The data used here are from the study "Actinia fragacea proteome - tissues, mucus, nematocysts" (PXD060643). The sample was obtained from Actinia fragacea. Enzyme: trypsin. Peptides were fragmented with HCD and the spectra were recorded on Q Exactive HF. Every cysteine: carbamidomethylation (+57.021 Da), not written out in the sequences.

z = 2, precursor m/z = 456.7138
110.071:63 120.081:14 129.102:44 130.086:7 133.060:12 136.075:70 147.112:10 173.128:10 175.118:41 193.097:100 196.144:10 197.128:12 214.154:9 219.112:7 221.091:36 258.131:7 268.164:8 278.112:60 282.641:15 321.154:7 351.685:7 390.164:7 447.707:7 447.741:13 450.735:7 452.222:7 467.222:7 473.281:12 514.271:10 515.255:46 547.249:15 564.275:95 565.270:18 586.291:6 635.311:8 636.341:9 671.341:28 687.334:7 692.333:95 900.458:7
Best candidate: GYGAPYER
ID confidence: secure
Molecular formula: C41H57N11O13; Calculated mass: 911.4137 Da; Mass error: -0.7 ppm; Explained intensity: 58%; Bond coverage: 5 of 7; Residues whose order the peaks leave open: G1-Y2, Y6-E7
Assignments: 193.097 = a2+, 564.275 = y4+, 692.333 = y6+, 136.075 = imm. Y, 278.112 = b3+, 175.118 = y1+, 221.091 = b2+, 282.641 = y4++, 547.249 = y4-NH3+, 635.311 = y5+, 447.707 = precursor-H2O++, 467.222 = y3+, 390.164 = PYE internal